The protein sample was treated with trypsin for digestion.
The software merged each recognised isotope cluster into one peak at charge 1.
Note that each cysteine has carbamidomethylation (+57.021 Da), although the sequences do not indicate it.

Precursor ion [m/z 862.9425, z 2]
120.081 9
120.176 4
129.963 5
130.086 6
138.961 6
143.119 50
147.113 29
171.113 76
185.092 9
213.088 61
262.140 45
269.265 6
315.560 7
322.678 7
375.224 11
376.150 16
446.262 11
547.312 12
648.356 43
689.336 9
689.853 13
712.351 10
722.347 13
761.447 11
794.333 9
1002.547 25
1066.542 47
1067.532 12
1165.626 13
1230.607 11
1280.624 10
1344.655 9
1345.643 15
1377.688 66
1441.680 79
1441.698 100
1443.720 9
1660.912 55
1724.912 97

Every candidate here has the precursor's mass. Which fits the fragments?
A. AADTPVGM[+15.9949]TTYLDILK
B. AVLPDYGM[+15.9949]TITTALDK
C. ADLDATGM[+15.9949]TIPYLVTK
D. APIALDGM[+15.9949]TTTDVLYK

B; AVLPDYGM[+15.9949]TITTALDK. Matched fragment ions of the b and y series: 1 for A, 11 for B, 1 for C and 3 for D.

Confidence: confident
Identified fragments: {"147.113": "y1+", "262.140": "y2+", "375.224": "y3+", "446.262": "y4+", "547.312": "y5+", "648.356": "y6+", "761.447": "y7+", "1066.542": "y10+", "1344.655": "y12+", "1441.680": "y13+", "171.113": "b2+", "130.086": "y1-NH3+", "1002.547": "y10-CH4SO+", "1377.688": "y13-CH4SO+", "712.351": "y13-H2O++", "143.119": "a2+", "185.092": "int. PD-CO", "213.088": "int. PD", "376.150": "int. PDY"}